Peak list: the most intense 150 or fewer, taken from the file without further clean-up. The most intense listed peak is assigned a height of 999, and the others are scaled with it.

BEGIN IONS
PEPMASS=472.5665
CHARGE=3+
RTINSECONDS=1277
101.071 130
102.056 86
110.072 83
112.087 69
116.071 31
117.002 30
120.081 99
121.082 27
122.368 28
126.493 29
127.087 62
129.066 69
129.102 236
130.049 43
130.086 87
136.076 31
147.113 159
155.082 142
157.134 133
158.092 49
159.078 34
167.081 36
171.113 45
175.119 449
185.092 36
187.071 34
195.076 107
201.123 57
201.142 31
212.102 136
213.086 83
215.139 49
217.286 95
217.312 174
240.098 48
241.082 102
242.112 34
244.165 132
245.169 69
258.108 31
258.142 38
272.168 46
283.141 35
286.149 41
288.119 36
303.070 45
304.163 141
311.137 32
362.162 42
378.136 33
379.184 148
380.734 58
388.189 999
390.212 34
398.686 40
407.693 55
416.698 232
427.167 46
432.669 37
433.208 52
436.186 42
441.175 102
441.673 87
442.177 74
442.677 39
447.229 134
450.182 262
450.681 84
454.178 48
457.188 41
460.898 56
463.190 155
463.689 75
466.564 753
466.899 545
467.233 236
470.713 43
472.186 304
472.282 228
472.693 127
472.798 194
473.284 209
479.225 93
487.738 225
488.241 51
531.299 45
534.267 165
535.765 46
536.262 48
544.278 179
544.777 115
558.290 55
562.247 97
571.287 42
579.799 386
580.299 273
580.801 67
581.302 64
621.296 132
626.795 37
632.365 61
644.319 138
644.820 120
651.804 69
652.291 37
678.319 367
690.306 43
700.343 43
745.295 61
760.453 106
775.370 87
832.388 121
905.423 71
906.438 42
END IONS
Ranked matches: {"QEALRQQEEER": 0.99}
Formula: C56H94N20O23
Theoretical neutral mass: 1414.6801 Da
Precursor mass error: -1.7 ppm
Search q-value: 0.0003
From protein: Complexin-2 (CPLX2, Q6PUV4)
Residues: 38-48
Taxon: Homo sapiens
Measured neutral mass: 1414.678 Da
Order taken from the database: R5-Q6
Peak annotations: 101.07 a1, 102.06 E immonium, 112.09 R-NH3 immonium, 158.09 y1-NH3, 175.12 y1, 240.10 b2-H2O, 241.08 b2-NH3, 258.11 b2, 286.15 y2-H2O, 304.16 y2, 311.14 b3-H2O, 433.21 y3, 466.56 p-H2O+++, 466.90 p-H2O+++ isotope, 467.23 p-H2O+++ 2nd isotope, 479.23 y7-NH3++, 487.74 y7++, 488.24 y7++ isotope, 535.77 y8-NH3++, 536.26 y8-NH3++ isotope, 544.28 y8++, 544.78 y8++ isotope, 562.25 y4, 571.29 y9-NH3++, 579.80 y9++, 580.30 y9++ isotope, 580.80 y9++ 2nd isotope, 581.30 y9++ 3rd isotope, 621.30 b10++, 644.32 y10++, 644.82 y10++ isotope, 690.31 y5
Probably mixed in: LGPGSSGGSAR/2 at m/z 473.24, with 171.11 b2, 390.21 y4, 447.23 y5, 534.27 y6, 678.32 y8, 775.37 y9, 832.39 y10

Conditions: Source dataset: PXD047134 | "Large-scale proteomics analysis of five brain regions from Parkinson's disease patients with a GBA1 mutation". The sample was obtained from Homo sapiens. The sample: material: brain tissue; clinical group: idiopathic Parkinson's disease. enzyme=trypsin. MS instrument: Q Exactive HF | fragmentation: HCD.